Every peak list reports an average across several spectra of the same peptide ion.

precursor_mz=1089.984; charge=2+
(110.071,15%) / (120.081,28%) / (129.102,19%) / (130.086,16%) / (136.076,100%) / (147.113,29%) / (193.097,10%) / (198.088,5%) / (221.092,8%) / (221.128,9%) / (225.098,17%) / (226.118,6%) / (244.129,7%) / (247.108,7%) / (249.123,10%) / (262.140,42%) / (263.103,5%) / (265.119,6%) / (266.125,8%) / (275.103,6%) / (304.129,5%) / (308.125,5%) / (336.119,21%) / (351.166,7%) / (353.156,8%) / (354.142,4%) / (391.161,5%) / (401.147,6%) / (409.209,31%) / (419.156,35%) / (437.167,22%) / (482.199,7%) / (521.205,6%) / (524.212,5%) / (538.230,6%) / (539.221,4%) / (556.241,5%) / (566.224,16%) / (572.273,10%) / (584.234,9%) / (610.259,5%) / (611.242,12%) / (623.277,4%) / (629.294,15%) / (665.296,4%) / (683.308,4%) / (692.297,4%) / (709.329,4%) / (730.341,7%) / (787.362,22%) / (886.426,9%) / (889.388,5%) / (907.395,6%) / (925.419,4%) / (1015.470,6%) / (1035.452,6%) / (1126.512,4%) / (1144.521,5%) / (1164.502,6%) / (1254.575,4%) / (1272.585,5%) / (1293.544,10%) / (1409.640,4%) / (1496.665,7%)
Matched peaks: y1 +K 147.11; y2 +D 262.14; y3 +F 409.21; y4 +Y 572.27; y5 +G 629.29; y6 +T 730.34; y7 +G 787.36; y8 +V 886.43; y9 +E 1015.47; y10 +Q[Deamidated] 1144.52; y11 +Q 1272.59; y12 +H 1409.64; y13 +S 1496.67; b3 +DGY 336.12; b4 +T 437.17; b5 +F 584.23; b6 +V 683.31; b8 +SH 907.40; b9 +Q 1035.45; b10 +Q[Deamidated] 1164.50; b11 +E 1293.54; y1-18 129.10; y1-17 130.09; y2-18 244.13; y10-18 1126.51; y11-18 1254.58; b4-18 419.16; b5-18 566.22; b6-18 665.30; b8-18 889.39; a3 308.13; a5 556.24; int GY-28 193.10; int GY 221.09; int TF-28 221.13; int SH 225.10; int YT-18 247.11; int TF 249.12; int FD 263.10; int YT 265.12; int HQ 266.13; int SHQ 353.16; int SHQQ[Deamidated] 482.20; int HQQ[Deamidated]E 524.21; immonium H 110.07; immonium F 120.08; immonium Y 136.08
Putative peptide: DGYTFVSHQQ[Deamidated]EVGTGYFDK [98%]
Molecular formula: C98H135N23O34
Backbone bonds with an ion: 16 of 18
Protein's organism: Escherichia coli
Order taken from the database: D1-Y3

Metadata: Species sampled: Escherichia coli. The experiment used HCD for fragmentation.